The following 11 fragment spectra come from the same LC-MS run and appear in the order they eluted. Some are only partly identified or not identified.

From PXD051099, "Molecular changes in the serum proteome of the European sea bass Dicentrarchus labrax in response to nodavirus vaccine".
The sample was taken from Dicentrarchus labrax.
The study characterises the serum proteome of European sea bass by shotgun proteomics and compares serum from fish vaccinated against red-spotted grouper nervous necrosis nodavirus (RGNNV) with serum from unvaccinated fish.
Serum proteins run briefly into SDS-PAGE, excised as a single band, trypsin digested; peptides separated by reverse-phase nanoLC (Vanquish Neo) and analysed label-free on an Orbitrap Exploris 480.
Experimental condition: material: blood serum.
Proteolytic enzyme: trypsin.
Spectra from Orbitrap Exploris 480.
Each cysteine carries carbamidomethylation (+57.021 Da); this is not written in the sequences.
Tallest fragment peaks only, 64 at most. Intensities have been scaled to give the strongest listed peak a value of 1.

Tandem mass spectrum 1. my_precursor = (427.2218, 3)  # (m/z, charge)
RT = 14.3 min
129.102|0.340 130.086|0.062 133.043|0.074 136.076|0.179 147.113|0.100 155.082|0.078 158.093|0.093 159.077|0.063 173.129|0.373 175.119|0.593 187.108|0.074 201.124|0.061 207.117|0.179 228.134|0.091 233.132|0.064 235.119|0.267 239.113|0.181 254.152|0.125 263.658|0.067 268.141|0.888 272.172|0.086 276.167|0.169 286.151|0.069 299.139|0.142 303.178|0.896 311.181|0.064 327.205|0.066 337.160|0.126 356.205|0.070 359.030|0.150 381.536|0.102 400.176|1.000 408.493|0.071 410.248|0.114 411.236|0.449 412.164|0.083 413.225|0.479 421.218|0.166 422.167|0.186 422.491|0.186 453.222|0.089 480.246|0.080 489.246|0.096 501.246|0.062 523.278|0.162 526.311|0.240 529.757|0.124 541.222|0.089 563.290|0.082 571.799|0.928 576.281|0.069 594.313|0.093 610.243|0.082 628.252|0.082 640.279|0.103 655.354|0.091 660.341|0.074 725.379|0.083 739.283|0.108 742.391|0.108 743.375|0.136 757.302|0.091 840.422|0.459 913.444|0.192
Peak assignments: 175.119 y1 +R; 303.178 y2 +Q; 523.278 y9²⁺; 571.799 y10²⁺ +P; 381.536 y10³⁺; 235.119 b2 +HP; 489.246 b9²⁺; 158.093 y1-NH3; 286.151 y2-NH3; 563.290 y10-NH3²⁺; 421.218 parent-H2O³⁺
ID: HPTGLRAEDQR [highly likely]
Apparently also in the isolation window: HTMGNSEIHTR, charge 3, m/z 428.20; its peaks: 239.113 b2; 276.167 y2; 413.225 y3; 526.311 y4; 541.222 b5; 628.252 b6; 655.354 y5; 913.444 y8

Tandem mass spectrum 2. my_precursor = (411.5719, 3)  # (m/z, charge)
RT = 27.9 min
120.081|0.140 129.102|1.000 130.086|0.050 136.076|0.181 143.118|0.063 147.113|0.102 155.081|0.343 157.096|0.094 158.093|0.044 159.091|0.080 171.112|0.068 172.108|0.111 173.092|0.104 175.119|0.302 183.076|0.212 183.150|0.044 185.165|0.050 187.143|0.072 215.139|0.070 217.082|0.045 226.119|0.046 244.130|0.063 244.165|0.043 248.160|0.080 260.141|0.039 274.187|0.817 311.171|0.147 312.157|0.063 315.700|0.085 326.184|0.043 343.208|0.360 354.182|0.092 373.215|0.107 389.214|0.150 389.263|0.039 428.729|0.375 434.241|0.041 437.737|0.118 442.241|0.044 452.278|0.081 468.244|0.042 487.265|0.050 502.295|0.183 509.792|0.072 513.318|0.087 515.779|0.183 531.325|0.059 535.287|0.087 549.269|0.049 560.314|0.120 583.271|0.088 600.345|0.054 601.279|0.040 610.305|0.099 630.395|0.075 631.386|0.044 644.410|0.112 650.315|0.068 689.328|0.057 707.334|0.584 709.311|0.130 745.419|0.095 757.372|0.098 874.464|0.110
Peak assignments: 175.119 y1 +R; 531.325 y4 +KID; 644.410 y5 +I; 452.278 y7²⁺ +MK; 509.792 y8²⁺ +D; 560.314 y9²⁺ +T; 215.139 b2 +IT; 158.093 y1-NH3; 513.318 y4-H2O; 312.157 b3-H2O; 187.143 a2
ID: ITDMKIKIDR [highly likely]
Apparently also in the isolation window: IGDTWTK, charge 2, m/z 410.71; its peaks: 147.113 y1; 171.112 b2; 248.160 y2; 434.241 y3; 535.287 y4; 650.315 y5; 707.334 y6

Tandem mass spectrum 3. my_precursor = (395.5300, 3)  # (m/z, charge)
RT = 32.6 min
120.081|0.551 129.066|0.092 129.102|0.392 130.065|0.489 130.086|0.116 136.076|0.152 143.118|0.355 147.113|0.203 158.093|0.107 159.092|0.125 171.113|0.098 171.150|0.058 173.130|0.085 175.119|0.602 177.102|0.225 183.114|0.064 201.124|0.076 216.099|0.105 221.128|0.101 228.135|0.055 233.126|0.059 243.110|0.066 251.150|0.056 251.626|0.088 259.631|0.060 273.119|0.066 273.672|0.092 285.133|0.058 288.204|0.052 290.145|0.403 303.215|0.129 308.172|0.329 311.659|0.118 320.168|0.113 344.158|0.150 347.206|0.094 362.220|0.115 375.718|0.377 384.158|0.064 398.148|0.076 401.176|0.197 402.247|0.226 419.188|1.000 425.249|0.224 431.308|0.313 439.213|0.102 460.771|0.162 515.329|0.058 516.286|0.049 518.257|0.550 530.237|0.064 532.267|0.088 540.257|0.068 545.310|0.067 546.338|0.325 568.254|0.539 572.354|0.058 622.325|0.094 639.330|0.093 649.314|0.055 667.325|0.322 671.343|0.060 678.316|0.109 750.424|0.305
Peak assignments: 175.119 y1 +R; 290.145 y2 +D; 419.188 y3 +E; 518.257 y4 +V; 259.631 y4²⁺; 171.113 b2 +GL; 308.172 b3 +H; 439.213 b4 +M; 568.254 b5 +E; 667.325 b6 +V; 158.093 y1-NH3; 273.119 y2-NH3; 401.176 y3-H2O; 649.314 b6-H2O; 143.118 a2; 540.257 a5; 639.330 a6; 251.150 internal LH; 398.148 internal HME
ID: GLHMEVVEDR [almost certain]

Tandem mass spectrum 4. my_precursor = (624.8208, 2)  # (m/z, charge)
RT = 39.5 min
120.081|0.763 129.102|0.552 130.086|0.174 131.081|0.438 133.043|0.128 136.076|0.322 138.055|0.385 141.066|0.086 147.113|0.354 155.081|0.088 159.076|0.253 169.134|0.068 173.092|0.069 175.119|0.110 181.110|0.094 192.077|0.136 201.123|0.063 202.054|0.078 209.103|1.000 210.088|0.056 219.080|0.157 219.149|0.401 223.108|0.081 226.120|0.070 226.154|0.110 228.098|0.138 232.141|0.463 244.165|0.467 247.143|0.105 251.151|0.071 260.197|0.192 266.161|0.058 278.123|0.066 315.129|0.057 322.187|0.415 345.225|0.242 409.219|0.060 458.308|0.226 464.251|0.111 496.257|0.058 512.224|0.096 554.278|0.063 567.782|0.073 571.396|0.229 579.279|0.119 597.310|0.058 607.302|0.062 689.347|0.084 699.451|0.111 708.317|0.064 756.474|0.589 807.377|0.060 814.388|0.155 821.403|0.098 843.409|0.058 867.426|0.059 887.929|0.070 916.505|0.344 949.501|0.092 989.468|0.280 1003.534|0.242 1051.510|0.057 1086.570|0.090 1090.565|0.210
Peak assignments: 175.119 y1 +R; 232.141 y2 +G; 345.225 y3 +I; 458.308 y4 +L; 571.396 y5 +L; 699.451 y6 +Q; 756.474 y7 +G; 916.505 y8 +C; 1003.534 y9 +S; 1090.565 y10 +S; 159.076 b2 +GT; 141.066 b2-H2O; 228.098 b3-H2O; 315.129 b4-H2O; 131.081 a2; 133.043 immonium C(cam)
ID: GTSSCGQLLIGR [almost certain]
Apparently also in the isolation window: VFSYYQHKLEDGYPK, charge 3, m/z 625.31; its peaks: 147.113 y1; 244.165 y2; 247.143 b2; 464.251 y4; 579.279 y5; 708.317 y6; 821.403 y7; 949.501 y8

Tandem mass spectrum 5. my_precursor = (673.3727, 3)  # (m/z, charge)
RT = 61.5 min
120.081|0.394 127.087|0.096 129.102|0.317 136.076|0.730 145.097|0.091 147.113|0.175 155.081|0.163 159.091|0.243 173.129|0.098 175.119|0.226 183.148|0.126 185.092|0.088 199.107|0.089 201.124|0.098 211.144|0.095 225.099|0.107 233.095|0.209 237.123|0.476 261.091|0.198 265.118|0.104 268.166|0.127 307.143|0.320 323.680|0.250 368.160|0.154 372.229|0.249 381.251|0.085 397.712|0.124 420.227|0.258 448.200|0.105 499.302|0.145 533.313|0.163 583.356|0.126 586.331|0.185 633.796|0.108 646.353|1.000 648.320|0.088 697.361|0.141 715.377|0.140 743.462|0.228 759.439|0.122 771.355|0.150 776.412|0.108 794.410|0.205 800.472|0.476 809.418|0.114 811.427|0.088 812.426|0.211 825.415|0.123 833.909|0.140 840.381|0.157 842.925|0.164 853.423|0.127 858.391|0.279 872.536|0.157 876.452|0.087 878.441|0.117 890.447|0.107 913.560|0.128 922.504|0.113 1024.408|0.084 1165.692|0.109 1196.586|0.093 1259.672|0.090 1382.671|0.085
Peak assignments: 175.119 y1 +R; 646.353 y6; 323.680 y6²⁺; 759.439 y7 +I; 1165.692 y11; 583.356 y11²⁺; 368.160 b3 +FGY; 853.423 b8; 1259.672 b12; 922.504 b18²⁺; 120.081 immonium F; 136.076 immonium Y
ID: FGYVSGKNPPVLIPSSVTR [highly likely]

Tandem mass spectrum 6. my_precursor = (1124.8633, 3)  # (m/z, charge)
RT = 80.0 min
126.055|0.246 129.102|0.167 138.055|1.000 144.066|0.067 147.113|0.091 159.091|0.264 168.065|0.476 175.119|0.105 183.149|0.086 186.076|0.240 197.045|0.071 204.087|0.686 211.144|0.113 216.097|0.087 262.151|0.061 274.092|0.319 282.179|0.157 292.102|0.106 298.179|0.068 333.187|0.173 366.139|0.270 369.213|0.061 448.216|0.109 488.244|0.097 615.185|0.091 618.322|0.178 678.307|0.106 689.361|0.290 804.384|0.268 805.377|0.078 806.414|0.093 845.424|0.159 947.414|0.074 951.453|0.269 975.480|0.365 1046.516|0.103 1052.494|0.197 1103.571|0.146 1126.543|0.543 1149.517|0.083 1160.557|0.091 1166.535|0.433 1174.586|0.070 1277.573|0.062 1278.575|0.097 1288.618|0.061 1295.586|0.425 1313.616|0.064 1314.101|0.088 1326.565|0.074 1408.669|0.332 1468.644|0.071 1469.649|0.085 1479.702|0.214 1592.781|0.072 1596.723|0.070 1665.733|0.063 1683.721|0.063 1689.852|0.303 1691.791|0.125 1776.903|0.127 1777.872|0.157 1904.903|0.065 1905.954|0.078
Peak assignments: 175.119 y1 +R; 262.151 y2 +S; 333.187 y3 +A; 448.216 y4 +D; 618.322 y6 +GL; 689.361 y7 +A; 804.384 y8 +D; 951.453 y9 +F; 1052.494 y10 +T; 1166.535 y11 +N; 1295.586 y12 +E; 1408.669 y13 +L; 1479.702 y14 +A; 1592.781 y15 +L; 1689.852 y16 +P; 845.424 y16²⁺; 1776.903 y17 +S; 1904.903 y18 +Q; 1468.644 b14; 1596.723 b15 +Q; 1683.721 b16 +S; 216.097 y4-NH3²⁺; 1149.517 y11-NH3; 1277.573 y12-H2O; 1278.575 y12-NH3; 1665.733 b16-H2O; 282.179 internal PLA; 298.179 internal SPL; 369.213 internal SPLA; 1469.649 b14 M+1
ID: MNKDGM[Oxidation]TTSGTNTLQSPLALENTFDAGLDASR [about even]; else M[Oxidation]NKDGMTTSGTNTLQSPLALENTFDAGLDASR [less likely]

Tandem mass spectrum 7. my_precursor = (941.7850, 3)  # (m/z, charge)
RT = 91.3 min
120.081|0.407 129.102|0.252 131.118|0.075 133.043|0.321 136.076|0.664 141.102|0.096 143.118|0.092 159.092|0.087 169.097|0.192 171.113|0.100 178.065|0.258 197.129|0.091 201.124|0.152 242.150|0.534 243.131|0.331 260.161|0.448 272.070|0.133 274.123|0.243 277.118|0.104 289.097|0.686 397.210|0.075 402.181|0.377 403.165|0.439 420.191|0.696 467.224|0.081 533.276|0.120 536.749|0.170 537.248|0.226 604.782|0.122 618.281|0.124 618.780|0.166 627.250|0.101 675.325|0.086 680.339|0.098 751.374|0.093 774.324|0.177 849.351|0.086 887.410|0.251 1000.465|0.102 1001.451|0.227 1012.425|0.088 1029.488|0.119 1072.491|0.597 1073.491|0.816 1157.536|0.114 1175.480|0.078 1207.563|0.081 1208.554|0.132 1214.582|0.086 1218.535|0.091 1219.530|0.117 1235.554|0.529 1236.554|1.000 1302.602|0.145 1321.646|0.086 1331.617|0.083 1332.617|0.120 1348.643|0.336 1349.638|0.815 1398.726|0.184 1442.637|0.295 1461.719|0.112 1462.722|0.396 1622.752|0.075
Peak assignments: 849.351 y7; 1012.425 y8 +Y; 1175.480 y9 +Y; 1442.637 y12 +PGL; 1000.465 y16²⁺; 1157.536 y20²⁺; 397.210 b4; 774.324 y6-H2O; 1461.719 b14-NH3; 201.124 a2; 133.043 immonium C(cam); 136.076 immonium Y; 159.092 immonium W
ID: DLPALGGSLQDWKPGLYYGVDDQCR [highly likely]
Apparently also in the isolation window: VTHECFLNAYIICQL, charge 2, m/z 940.95; its peaks: 260.161 y2; 420.191 y3; 467.224 b4; 533.276 y4; 887.410 b7; 1001.451 b8; 1072.491 b9; 1235.554 b10; 1348.643 b11

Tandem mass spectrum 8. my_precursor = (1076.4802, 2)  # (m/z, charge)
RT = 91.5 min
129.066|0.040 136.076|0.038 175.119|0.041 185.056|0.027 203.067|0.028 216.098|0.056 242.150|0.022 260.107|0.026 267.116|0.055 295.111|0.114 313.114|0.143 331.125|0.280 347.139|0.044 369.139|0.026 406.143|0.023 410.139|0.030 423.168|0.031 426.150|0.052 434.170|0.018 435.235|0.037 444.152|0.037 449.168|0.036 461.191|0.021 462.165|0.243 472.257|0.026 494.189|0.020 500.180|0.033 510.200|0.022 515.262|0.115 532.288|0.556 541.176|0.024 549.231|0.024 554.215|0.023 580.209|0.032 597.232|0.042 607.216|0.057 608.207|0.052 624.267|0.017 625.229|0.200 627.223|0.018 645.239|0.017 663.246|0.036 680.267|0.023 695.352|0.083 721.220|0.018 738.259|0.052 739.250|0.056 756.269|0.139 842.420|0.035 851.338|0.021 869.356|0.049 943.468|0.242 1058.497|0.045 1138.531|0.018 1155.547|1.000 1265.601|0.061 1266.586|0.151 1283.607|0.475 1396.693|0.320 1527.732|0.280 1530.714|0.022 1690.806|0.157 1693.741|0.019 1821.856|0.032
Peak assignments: 175.119 y1 +R; 435.235 y3 +PY; 532.288 y4 +P; 695.352 y5 +Y; 842.420 y6 +F; 943.468 y7 +T; 1058.497 y8 +D; 1155.547 y9 +P; 1283.607 y10 +Q; 1396.693 y11 +I; 1527.732 y12 +M; 1690.806 y13 +Y; 203.067 b2 +DS; 331.125 b3 +Q; 462.165 b4 +M; 625.229 b5 +Y; 756.269 b6 +M; 869.356 b7 +I; 515.262 y4-NH3; 1138.531 y9-NH3; 1265.601 y10-H2O; 1266.586 y10-NH3; 185.056 b2-H2O; 313.114 b3-H2O; 444.152 b4-H2O; 607.216 b5-H2O; 608.207 b5-NH3; 738.259 b6-H2O; 739.250 b6-NH3; 851.338 b7-H2O; 434.170 a4; 597.232 a5; 216.098 internal SQ; 242.150 internal IQ; 260.107 internal QM; 267.116 internal MY-CO; 295.111 internal MY; 347.139 internal SQM; 423.168 internal QMY; 426.150 internal MYM; 510.200 internal SQMY; 554.215 internal QMYM; 624.267 internal PDTFY; 136.076 immonium Y
ID: DSQMYMIQPDTFYPPYR [almost certain]

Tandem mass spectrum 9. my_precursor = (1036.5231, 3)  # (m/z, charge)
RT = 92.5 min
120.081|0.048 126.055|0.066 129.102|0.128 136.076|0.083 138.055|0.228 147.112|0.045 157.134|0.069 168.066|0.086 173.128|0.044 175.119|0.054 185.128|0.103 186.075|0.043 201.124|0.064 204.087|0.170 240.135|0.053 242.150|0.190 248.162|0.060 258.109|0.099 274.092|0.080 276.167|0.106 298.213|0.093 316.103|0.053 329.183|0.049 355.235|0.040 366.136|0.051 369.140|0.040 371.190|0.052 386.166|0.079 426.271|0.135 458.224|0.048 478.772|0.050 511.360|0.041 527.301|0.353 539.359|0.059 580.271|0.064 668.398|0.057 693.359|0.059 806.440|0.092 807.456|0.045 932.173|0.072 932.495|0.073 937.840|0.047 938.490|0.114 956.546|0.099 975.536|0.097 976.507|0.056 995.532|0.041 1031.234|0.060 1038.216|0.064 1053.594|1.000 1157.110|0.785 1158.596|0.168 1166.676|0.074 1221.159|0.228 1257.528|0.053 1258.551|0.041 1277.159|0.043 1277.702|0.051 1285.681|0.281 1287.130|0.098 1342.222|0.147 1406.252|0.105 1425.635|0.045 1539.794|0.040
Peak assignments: 147.112 y1 +K; 248.162 y2 +T; 956.546 y9; 478.772 y9²⁺; 1053.594 y10 +P; 527.301 y10²⁺; 1166.676 y11 +L; 1257.528 b12; 129.102 y1-H2O; 1277.702 y12-NH3; 1425.635 b14-H2O; 240.135 internal PAA; 329.183 internal SLQ; 371.190 internal LQE; 386.166 internal QEQ; 458.224 internal SLQE; 580.271 internal PPAAQD; 136.076 immonium Y
ID: LTESADM[Oxidation]ASTYAVSLQEQLPPAAQDLITK [about even]

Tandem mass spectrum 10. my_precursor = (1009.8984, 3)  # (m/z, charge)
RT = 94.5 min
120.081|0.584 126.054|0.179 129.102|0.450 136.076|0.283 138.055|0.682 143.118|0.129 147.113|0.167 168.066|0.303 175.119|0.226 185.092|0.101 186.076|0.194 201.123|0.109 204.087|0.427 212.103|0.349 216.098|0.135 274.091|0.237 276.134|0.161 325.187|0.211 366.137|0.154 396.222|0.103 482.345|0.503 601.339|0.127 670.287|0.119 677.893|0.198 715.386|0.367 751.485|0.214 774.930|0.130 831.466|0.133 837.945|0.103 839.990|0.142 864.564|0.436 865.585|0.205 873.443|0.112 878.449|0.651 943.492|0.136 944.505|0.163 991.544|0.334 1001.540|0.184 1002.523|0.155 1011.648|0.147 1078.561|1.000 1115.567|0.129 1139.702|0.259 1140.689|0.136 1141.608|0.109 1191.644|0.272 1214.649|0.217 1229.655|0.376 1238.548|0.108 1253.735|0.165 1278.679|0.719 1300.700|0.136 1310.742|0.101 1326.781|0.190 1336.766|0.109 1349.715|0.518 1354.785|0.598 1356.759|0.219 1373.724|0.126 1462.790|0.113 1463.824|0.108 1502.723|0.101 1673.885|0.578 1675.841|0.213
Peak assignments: 175.119 y1 +R; 601.339 y5; 715.386 y6 +N; 878.449 y7 +Y; 991.544 y8 +L; 1078.561 y9 +S; 1191.644 y10 +L; 1278.679 y11 +S; 1349.715 y12 +A; 1462.790 y13 +L; 1673.885 y15 +PN; 482.345 b4; 751.485 b7 +PAT; 864.564 b8 +I; 1011.648 b9 +F; 1139.702 b10 +Q; 1253.735 b11 +N; 1354.785 b12 +T; 677.893 b12²⁺; 839.990 b15²⁺ +PNL; 1336.766 b12-H2O; 774.930 b14-NH3²⁺; 831.466 b15-NH3²⁺; 1326.781 a12; 201.123 internal SL; 212.103 internal PN; 216.098 internal NT; 276.134 internal FQ; 325.187 internal PNL; 396.222 internal PNLA; 120.081 immonium F; 136.076 immonium Y
ID: LRVIPATIFQNTPNLASLSLYNNQLAR [almost certain]

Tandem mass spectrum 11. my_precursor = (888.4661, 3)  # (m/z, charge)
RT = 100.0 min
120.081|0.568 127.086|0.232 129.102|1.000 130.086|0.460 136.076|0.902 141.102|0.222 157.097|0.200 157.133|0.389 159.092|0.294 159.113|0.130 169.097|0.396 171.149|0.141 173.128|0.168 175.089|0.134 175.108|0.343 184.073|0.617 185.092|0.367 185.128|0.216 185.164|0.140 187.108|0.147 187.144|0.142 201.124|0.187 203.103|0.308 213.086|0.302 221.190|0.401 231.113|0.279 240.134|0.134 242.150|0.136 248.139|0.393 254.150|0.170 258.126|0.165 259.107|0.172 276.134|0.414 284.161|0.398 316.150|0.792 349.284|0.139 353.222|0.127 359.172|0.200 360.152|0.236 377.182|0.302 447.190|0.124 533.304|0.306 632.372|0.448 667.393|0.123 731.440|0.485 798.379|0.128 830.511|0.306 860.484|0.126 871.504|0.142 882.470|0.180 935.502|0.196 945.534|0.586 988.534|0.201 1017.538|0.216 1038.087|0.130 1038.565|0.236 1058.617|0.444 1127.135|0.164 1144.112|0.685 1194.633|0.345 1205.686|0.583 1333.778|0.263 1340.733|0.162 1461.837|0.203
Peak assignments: 533.304 y5; 632.372 y6 +V; 731.440 y7 +V; 830.511 y8 +V; 945.534 y9 +D; 1058.617 y10 +L; 1205.686 y11 +F; 1333.778 y12 +K; 667.393 y12²⁺; 1461.837 y13 +Q; 988.534 y17²⁺; 1144.112 y20²⁺ +PDV; 1194.633 y21²⁺ +T; 276.134 b2 +QF; 377.182 b3 +T; 258.126 b2-H2O; 259.107 b2-NH3; 359.172 b3-H2O; 360.152 b3-NH3; 798.379 b7-H2O; 248.139 a2; 882.470 parent-H2O³⁺; 157.133 internal AL-CO; 159.113 internal VS-CO; 169.097 internal VS-H2O; 173.128 internal LS-CO; 185.092 internal PD-CO; 185.128 internal AL; 187.108 internal VS; 201.124 internal LS; 213.086 internal PD; 120.081 immonium F; 159.092 immonium W
ID: QFTPDVQEAWQKFLDVVVSALSR [almost certain]